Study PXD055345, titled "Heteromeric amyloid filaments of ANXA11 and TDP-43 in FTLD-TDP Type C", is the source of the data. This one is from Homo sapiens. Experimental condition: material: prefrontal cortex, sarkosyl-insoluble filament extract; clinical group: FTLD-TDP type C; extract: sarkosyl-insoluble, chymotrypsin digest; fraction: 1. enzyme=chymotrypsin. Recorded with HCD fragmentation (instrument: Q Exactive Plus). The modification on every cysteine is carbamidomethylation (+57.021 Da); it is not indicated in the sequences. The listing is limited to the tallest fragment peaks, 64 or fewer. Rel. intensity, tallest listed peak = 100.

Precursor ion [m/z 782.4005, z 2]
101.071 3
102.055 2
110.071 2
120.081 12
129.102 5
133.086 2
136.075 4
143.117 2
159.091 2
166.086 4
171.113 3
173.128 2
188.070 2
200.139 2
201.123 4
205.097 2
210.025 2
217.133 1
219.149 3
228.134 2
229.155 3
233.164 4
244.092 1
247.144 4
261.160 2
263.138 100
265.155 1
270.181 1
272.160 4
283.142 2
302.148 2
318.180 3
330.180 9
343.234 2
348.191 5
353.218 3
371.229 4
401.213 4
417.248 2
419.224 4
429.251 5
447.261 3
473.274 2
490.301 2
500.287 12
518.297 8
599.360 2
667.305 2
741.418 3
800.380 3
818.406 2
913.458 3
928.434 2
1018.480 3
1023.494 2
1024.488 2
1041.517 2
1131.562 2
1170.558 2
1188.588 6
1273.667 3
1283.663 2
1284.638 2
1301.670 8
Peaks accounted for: 166.086 = y1, 263.138 = y2, 261.160 = b2, 818.406 = b7, 1018.480 = b9, 1131.562 = b10, 1188.588 = b11, 1301.670 = b12, 1283.663 = b12-H2O, 1284.638 = b12-NH3, 233.164 = a2, 1273.667 = a12, 143.117 = internal LG-CO, 171.113 = internal LG, 101.071 = Q immonium, 102.055 = E immonium, 120.081 = F immonium
Candidates, best first: {"FLQGDKEAELGLPF": "90%"}
Elemental formula: C73H110N16O22; Calculated monoisotopic mass: 1562.7981 Da; Precursor error: -7.4 ppm; Explained intensity: 53%; Bond coverage: 7 of 13